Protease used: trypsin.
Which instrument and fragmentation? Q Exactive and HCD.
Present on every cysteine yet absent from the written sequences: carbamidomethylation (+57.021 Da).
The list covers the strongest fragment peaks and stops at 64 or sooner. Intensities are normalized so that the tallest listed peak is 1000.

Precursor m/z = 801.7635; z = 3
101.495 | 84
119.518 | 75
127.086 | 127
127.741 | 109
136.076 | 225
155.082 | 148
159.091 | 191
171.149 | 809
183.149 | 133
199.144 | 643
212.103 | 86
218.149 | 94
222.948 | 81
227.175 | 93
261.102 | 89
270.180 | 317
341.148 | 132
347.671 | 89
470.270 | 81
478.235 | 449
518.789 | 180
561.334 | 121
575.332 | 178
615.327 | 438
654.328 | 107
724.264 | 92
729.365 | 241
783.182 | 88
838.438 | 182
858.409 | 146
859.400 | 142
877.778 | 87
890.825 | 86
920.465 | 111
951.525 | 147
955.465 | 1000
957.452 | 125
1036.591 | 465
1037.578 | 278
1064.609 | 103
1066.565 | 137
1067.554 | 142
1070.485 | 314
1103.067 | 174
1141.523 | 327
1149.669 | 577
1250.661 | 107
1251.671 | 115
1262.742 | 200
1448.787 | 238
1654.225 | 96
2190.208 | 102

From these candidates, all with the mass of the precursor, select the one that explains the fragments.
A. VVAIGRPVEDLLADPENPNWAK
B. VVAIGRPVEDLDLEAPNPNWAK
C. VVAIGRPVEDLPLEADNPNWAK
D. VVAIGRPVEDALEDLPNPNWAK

It's A: VVAIGRPVEDLLADPENPNWAK. Looking at matched b and y ions, we get 16 for A, 11 for B, 11 for C and 9 for D.

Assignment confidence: 99%
Ions assigned: 159.09: imm W, 171.15: a2, 199.14: b2, 212.10: int NP, 218.15: y2, 227.18: int LL, 270.18: b3, 478.24: y8^2, 518.79: b10^2, 575.33: b11^2, 615.33: y5, 729.37: y6, 858.41: y7, 955.47: y8, 1067.55: y19^2, 1070.49: y9, 1103.07: y20^2, 1141.52: y10, 1149.67: b11, 1262.74: b12